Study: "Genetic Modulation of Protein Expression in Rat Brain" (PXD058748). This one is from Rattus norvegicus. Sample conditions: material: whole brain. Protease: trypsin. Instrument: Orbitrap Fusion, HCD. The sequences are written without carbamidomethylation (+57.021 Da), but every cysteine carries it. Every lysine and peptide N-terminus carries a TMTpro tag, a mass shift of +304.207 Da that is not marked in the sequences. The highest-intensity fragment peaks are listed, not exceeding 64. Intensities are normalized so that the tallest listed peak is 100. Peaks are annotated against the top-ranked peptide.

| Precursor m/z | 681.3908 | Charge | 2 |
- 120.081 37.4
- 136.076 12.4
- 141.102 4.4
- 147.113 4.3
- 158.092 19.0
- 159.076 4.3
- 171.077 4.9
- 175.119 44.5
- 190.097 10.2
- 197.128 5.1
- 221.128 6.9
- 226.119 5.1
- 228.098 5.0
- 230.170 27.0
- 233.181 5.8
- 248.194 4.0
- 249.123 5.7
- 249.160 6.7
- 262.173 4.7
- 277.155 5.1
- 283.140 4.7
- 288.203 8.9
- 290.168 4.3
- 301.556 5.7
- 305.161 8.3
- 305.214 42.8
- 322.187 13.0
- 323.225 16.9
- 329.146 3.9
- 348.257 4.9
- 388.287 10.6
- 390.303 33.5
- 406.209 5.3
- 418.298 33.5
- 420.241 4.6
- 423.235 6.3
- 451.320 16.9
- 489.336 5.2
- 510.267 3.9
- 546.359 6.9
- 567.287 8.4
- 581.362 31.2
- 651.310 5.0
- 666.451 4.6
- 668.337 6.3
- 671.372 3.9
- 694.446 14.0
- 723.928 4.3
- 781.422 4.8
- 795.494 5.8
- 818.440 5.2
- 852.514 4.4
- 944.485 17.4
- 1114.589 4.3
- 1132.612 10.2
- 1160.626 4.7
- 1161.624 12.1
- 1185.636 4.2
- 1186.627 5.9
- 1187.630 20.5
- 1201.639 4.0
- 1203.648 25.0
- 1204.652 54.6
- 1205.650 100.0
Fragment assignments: y1+ = 175.12, y2+ = 322.19, y3+ = 423.24, y4+ = 510.27, y5+ = 567.29, y6+ = 668.34, y7+ = 781.42, y8+ = 944.49, b1+ = 418.30, b2+ = 581.36, b3+ = 694.45, b4+ = 795.49, b5+ = 852.51, y1-NH3+ = 158.09, y2-NH3+ = 305.16, y3-NH3+ = 406.21, y6-NH3+ = 651.31, a1+ = 390.30, a3+ = 666.45, imm(F) = 120.08, imm(Y) = 136.08, tag ion = 305.21
Peptide matches:
1. IYITGSTFR - high, 99%
Mods: only the fixed ones; Precursor error: -0.4 ppm; Intensity explained: 44%; Cleavages seen: 8 of 8; Protein's organism: Rattus norvegicus